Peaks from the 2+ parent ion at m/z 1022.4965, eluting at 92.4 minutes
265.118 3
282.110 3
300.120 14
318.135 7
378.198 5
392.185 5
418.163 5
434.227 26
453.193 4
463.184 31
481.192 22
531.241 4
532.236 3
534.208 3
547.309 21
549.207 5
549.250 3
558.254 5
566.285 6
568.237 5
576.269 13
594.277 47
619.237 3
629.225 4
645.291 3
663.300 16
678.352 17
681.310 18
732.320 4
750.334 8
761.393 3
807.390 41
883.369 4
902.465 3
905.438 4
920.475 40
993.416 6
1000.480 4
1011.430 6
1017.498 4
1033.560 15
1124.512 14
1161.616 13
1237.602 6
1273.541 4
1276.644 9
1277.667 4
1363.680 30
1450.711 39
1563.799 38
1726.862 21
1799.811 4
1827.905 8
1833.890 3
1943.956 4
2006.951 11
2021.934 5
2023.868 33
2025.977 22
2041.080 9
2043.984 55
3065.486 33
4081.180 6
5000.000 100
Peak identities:
- internal-TY, 265.118
- b3-H2O, 300.120
- y4, 434.227
- b4-H2O, 463.184
- b4, 481.192
- y5, 547.309
- a5, 566.285
- b5-H2O, 576.269
- b5, 594.277
- b6-H2O, 663.300
- y6, 678.352
- b6, 681.310
- b7-H2O, 750.334
- y7, 807.390
- b8, 883.369
- y8-H2O, 902.465
- y8, 920.475
- b9-H2O, 993.416
- b9, 1011.430
- y9, 1033.560
- b10, 1124.512
- y10, 1161.616
- b11, 1237.602
- y11, 1276.644
- y12, 1363.680
- y13, 1450.711
- y14, 1563.799
- y15, 1726.862
- y16, 1827.905
- p, 2043.984
Peptide call: DTTYLSSDQIIEMIEASK, probability 0.99
Modified residues: none
Monoisotopic mass: 2042.9718 Da
Mass error: +3.2 ppm
Bonds covered: 13 of 17
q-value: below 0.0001
Measured neutral mass: 2042.978 Da
Residues the ladder does not order: D1-T2, E15-K18

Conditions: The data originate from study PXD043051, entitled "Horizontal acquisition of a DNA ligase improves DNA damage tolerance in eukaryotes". The sample was sourced from Adineta vaga. The sample: material: whole animal soluble protein extract. The sample was digested using trypsin. Measurements were performed with timsTOF Pro as the instrument.